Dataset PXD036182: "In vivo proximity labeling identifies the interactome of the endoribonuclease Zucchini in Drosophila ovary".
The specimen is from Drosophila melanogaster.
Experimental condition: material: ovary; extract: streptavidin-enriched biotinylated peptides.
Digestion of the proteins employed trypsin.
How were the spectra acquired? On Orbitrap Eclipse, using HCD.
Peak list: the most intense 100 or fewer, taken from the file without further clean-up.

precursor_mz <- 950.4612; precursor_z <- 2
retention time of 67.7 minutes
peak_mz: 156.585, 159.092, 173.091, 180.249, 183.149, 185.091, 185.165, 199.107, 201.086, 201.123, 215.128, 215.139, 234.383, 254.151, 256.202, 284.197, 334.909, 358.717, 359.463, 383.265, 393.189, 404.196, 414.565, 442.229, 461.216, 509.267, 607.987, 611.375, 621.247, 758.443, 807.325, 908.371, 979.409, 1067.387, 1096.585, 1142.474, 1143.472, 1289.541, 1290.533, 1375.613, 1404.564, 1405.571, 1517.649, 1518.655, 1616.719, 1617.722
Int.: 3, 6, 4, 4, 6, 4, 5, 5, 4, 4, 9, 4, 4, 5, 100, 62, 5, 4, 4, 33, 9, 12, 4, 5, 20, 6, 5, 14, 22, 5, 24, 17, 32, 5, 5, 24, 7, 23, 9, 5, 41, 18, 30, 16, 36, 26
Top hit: [Carbamidomethyl]-LIVLDFYATWC[Carbamidomethyl]GPC[Carbamidomethyl]K 0.65
Precursor neutral mass: 1898.908 Da
Labelled peaks: a2 at 256.20, b2 at 284.20, y11 at 1404.56, y13 at 1616.72, b3 at 383.27, y8 at 979.41, y12 at 1517.65, y13 iso1 at 1617.72, y6 at 807.33, y9 at 1142.47, y10 at 1289.54, y5 at 621.25, y4 at 461.22, y11 iso1 at 1405.57, y7 at 908.37, y12 iso1 at 1518.66, b5 at 611.38, y3 at 404.20, y9 iso1 at 1143.47, imm. W at 159.09, b6 at 758.44, internal-AT at 173.09